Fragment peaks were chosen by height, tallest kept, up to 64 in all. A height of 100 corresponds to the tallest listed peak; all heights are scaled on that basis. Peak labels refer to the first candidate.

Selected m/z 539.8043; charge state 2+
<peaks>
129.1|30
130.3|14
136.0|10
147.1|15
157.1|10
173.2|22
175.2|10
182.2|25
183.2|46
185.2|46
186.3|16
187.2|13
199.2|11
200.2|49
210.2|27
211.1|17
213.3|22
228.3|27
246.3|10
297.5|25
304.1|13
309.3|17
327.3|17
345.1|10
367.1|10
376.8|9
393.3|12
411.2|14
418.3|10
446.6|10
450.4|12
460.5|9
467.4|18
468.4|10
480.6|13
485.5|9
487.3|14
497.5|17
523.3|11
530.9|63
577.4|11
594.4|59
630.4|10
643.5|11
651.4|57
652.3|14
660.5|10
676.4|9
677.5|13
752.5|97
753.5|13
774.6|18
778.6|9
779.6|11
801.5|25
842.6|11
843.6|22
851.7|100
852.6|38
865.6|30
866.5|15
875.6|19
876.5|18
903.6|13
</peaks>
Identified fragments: y8 851.7; y7 752.5; precursor-H2O(2+) 530.9; y5 594.4; y6 651.4; a2 200.2; y8+i 852.6; b2-H2O 210.2; b2 228.3; b5-H2O 467.4; y4 497.5; b3-H2O 309.3; b3 327.3; y6+i 652.3; y7+i 753.5; y1 175.2; y7(2+) 376.8
Candidate: QVVTGPPPQR, very high, 99%
Mods: none
Chemical formula: C47H79N15O14
Share of listed intensity explained: 46%
Cleavages seen: 6 of 9
Protein: Uncharacterized protein (DR_0308, Q9RXK4)
Neutral mass: 1077.594 Da
Order not fixed by the main ion series: Q1-V2, P7-Q9

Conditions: For digestion, trypsin was used. The method of fragmentation was HCD. Fragment m/z values are accurate only to about 0.5.